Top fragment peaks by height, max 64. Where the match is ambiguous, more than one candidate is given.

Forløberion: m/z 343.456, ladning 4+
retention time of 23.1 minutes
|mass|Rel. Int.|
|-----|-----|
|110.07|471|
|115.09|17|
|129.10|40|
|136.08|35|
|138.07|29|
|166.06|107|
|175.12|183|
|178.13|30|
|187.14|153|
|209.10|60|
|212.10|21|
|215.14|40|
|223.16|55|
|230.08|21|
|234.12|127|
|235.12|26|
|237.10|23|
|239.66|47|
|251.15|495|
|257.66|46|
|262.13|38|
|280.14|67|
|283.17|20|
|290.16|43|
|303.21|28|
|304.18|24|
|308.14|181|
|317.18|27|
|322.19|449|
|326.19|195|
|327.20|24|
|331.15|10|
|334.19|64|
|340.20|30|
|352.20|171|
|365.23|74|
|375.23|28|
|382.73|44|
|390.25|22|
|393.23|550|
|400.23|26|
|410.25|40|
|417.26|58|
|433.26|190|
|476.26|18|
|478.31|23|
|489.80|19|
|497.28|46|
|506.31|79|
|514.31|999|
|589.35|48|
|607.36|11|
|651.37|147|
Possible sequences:
1. IHAAITLHPNKR, probability 0.99
Modifications: none
Matched intensity: 83%
Cleavages seen: 10 of 11
Observed mass: 1369.795 Da
Fragment annotation: y1 (175.12), y2 (303.21), y3 (417.26), y4 (514.31), y4++ (257.66), y5 (651.37), y5++ (326.19), y6++ (382.73), y7++ (433.26), y8++ (489.80), b2 (251.15), b3 (322.19), b4 (393.23), b5 (506.31), b6 (607.36), y3-NH3 (400.23), y4-NH3 (497.28), b6-H2O (589.35), a2 (223.16), a4 (365.23), a5 (478.31), int IT-CO (187.14), int HA (209.10), int PN (212.10), int IT (215.14), int HAA (280.14), int TLH-H2O (334.19), int PNK (340.20), int TLH (352.20), immonium H (110.07)

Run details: Species sampled: Homo sapiens. Digestion of the proteins employed trypsin. Fragmentation: HCD.